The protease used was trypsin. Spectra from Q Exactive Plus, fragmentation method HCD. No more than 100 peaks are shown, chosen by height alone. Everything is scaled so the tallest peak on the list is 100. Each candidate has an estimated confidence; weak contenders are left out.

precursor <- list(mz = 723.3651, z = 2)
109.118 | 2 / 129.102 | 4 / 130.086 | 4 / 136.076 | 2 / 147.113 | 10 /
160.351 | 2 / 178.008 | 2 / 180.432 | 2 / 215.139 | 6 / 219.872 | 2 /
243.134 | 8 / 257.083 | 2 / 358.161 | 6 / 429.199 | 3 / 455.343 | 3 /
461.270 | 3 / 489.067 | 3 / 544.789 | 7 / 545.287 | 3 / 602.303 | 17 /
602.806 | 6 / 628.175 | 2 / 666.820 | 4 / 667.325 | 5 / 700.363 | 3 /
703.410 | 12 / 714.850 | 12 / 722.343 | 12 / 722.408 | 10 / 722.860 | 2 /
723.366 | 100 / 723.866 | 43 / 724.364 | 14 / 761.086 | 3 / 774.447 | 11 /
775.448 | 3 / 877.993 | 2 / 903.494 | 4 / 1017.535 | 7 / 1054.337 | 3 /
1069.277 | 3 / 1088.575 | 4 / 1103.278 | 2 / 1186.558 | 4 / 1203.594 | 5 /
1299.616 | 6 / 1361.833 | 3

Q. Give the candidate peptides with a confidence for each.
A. LEDANEAGGKNSIK 0.99

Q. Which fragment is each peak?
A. 147.113 (y1); 461.270 (y4); 703.410 (y7); 774.447 (y8); 903.494 (y9); 1017.535 (y10); 1088.575 (y11); 544.789 (y11++); 1203.594 (y12); 602.303 (y12++); 666.820 (y13++); 243.134 (b2); 358.161 (b3); 429.199 (b4); 1299.616 (b13); 129.102 (y1-H2O); 130.086 (y1-NH3); 215.139 (a2); 714.850 (precursor-NH3++); 723.366 (precursor++); 545.287 (y11++ 13C); 602.806 (y12++ 13C); 667.325 (y13++ 13C); 723.866 (precursor++ 13C); 724.364 (precursor++ 13C2); 775.448 (y8 13C)